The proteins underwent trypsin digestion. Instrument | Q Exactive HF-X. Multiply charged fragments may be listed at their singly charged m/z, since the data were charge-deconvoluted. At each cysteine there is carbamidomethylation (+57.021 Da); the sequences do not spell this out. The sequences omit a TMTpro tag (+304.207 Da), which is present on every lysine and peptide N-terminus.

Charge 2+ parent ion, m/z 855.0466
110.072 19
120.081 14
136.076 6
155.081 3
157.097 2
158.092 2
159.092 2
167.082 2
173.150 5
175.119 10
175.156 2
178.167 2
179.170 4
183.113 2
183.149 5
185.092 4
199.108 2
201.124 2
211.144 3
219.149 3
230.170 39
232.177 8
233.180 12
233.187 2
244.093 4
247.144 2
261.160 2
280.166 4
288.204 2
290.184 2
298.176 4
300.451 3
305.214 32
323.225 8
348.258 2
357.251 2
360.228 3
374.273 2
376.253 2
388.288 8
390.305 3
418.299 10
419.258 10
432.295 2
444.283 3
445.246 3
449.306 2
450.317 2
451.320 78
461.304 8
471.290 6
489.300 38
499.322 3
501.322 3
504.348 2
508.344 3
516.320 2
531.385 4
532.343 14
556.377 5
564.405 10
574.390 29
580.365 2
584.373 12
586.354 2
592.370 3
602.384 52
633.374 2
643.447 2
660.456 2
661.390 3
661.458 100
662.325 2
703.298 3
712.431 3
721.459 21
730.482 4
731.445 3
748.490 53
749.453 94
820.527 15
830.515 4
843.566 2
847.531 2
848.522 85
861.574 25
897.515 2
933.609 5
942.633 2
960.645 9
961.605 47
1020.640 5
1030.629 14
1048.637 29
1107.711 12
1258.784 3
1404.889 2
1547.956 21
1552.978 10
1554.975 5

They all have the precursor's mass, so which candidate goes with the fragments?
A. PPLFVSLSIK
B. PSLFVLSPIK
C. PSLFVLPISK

PSLFVLSPIK (B).

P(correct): 0.99
Ions assigned: 120.081 immonium F | 157.097 int. SP-CO | 167.082 int. SP-H2O | 183.113 int. SL-H2O | 183.149 int. PI-CO | 185.092 int. SP | 201.124 int. SL | 211.144 int. PI | 219.149 int. FV-CO | 247.144 int. FV | 261.160 int. LF | 280.166 int. LSP-H2O | 298.176 int. LSP | 305.214 intact tag | 360.228 int. LFV | 374.273 a1 | 451.320 y1 | 461.304 a2 | 471.290 b2-H2O | 489.300 b2 | 564.405 y2 | 574.390 a3 | 584.373 b3-H2O | 602.384 b3 | 643.447 y3-H2O | 661.458 y3 | 721.459 a4 | 730.482 y4-H2O | 731.445 b4-H2O | 748.490 y4 | 749.453 b4 | 820.527 a5 | 830.515 b5-H2O | 843.566 y5-H2O | 848.522 b5 | 861.574 y5 | 933.609 a6 | 942.633 y6-H2O | 960.645 y6 | 961.605 b6 | 1020.640 a7 | 1030.629 b7-H2O | 1048.637 b7 | 1107.711 y7 | 1258.784 b9